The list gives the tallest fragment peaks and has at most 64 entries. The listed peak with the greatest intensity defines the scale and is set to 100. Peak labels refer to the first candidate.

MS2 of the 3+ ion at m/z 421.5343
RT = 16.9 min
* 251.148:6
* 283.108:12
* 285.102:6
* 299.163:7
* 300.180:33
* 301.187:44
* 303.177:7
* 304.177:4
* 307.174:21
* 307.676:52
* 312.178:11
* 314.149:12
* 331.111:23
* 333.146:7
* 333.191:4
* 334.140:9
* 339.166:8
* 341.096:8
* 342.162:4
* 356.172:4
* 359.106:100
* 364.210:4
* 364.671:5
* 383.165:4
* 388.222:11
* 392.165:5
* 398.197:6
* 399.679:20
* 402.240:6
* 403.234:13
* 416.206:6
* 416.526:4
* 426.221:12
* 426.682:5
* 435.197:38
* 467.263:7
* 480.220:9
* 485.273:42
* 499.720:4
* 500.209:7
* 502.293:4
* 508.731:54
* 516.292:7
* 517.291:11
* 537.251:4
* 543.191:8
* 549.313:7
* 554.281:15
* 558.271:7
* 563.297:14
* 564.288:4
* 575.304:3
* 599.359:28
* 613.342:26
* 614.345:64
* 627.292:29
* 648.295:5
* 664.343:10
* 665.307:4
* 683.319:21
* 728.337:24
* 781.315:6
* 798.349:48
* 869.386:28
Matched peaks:
m/z 312.178: y2+ +HR
m/z 426.221: y3+ +N
m/z 554.281: y4+ +Q
m/z 683.319: y5+ +E
m/z 342.162: y5++
m/z 798.349: y6+ +D
m/z 399.679: y6++
m/z 869.386: y7+ +A
m/z 435.197: y7++
m/z 508.731: y8++ +F
m/z 537.251: y4-NH3+
m/z 665.307: y5-H2O+
m/z 426.682: y7-NH3++
m/z 499.720: y8-H2O++
m/z 334.140: FAD internal
Call: FVFADEQNHR (confidence 0.99)
PTMs: none; Calculated monoisotopic mass: 1261.5840 Da; Precursor mass error: -2.3 ppm; Bonds covered: 7 of 9; Taxon: Myxococcus xanthus; Order taken from the database: F1-V2, H9-R10

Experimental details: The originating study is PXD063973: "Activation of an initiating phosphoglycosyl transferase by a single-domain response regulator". Organism of origin: Myxococcus xanthus DK 1622. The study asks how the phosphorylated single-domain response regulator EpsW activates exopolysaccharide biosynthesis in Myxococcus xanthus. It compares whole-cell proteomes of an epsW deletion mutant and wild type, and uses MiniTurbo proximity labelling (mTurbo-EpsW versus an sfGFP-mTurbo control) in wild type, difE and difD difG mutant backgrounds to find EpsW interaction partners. The peptides come from proteins digested with trypsin. Run on Orbitrap Exploris 480, fragmented with HCD.